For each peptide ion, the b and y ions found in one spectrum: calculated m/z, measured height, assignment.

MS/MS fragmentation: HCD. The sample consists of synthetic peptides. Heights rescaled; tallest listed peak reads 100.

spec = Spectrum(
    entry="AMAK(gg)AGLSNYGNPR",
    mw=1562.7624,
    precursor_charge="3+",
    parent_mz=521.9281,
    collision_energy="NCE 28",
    peakList={
    175.119: (5, "y1"),
    203.085: (37, "b2"),
    272.172: (24, "y2"),
    274.122: (6, "b3"),
    303.653: (6, "y5++"),
    360.675: (4, "y6++"),
    386.215: (13, "y3"),
    404.191: (3, "y7++"),
    443.236: (100, "y4"),
    516.260: (15, "b4"),
    524.762: (3, "y10++"),
    587.297: (8, "b5"),
    606.299: (58, "y5"),
    644.318: (15, "b6"),
    645.831: (21, "y11++"),
    681.350: (62, "y12++"),
    720.342: (42, "y6"),
    746.870: (6, "y13++"),
    757.403: (15, "b7"),
    807.374: (43, "y7"),
    844.435: (7, "b8"),
    920.458: (7, "y8"),
    958.477: (9, "b9"),
    977.480: (30, "y9"),
    1048.517: (40, "y10")
}
)

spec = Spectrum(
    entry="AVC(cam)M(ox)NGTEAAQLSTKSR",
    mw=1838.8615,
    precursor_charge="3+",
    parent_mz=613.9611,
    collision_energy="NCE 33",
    peakList={
    171.113: (30, "b2"),
    175.119: (11, "y1"),
    246.150: (1, "y4++"),
    262.151: (17, "y2"),
    289.666: (12, "y5++"),
    331.143: (22, "b3"),
    346.208: (8, "y6++"),
    390.246: (14, "y3"),
    410.238: (6, "y7++"),
    445.756: (14, "y8++"),
    478.179: (1, "b4"),
    481.275: (15, "y9++"),
    491.294: (26, "y4"),
    545.796: (11, "y10++"),
    578.326: (100, "y5"),
    596.320: (16, "y11++"),
    624.831: (37, "y12++"),
    681.852: (53, "y13++"),
    691.410: (77, "y6"),
    755.370: (28, "y14++"),
    819.468: (45, "y7"),
    835.385: (56, "y15++"),
    879.333: (5, "b8"),
    890.505: (41, "y8"),
    950.371: (4, "b9"),
    961.543: (34, "y9"),
    1090.585: (19, "y10"),
    1191.633: (7, "y11"),
    1248.654: (10, "y12"),
    1362.697: (9, "y13")
}
)

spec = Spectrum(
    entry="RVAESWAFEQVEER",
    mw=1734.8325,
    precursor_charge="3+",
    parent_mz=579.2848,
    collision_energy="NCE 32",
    peakList={
    175.119: (19, "y1"),
    256.177: (1, "b2"),
    266.640: (1, "y4++"),
    304.162: (30, "y2"),
    327.214: (3, "b3"),
    365.188: (8, "b6++"),
    400.706: (6, "b7++"),
    433.204: (38, "y3"),
    456.257: (18, "b4"),
    468.725: (3, "y7++"),
    474.240: (2, "b8++"),
    504.243: (1, "y8++"),
    532.273: (45, "y4"),
    538.762: (1, "b9++"),
    543.289: (39, "b5"),
    660.331: (63, "y5"),
    729.368: (51, "b6"),
    789.374: (65, "y6"),
    790.373: (17, "y13++"),
    800.405: (100, "b7"),
    936.442: (53, "y7"),
    947.473: (20, "b8"),
    1007.479: (14, "y8"),
    1076.516: (8, "b9"),
    1204.575: (4, "b10")
}
)

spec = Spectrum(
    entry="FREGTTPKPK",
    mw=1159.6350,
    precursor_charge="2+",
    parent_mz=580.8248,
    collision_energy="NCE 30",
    peakList={
    147.113: (5, "y1"),
    244.166: (100, "y2"),
    304.177: (1, "b2"),
    372.261: (2, "y3"),
    459.246: (1, "b8++"),
    469.313: (7, "y4"),
    507.772: (14, "b9++"),
    591.289: (2, "b5"),
    692.336: (21, "b6"),
    728.430: (2, "y7"),
    857.473: (3, "y8"),
    917.484: (99, "b8")
}
)

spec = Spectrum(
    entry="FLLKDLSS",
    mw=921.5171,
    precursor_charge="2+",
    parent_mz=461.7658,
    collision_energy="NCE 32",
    peakList={
    106.050: (44, "y1"),
    193.082: (29, "y2"),
    261.160: (50, "b2"),
    374.244: (7, "b3"),
    421.193: (3, "y4"),
    549.288: (43, "y5"),
    617.366: (20, "b5"),
    662.372: (100, "y6"),
    730.450: (17, "b6"),
    775.456: (19, "y7"),
    817.482: (6, "b7")
}
)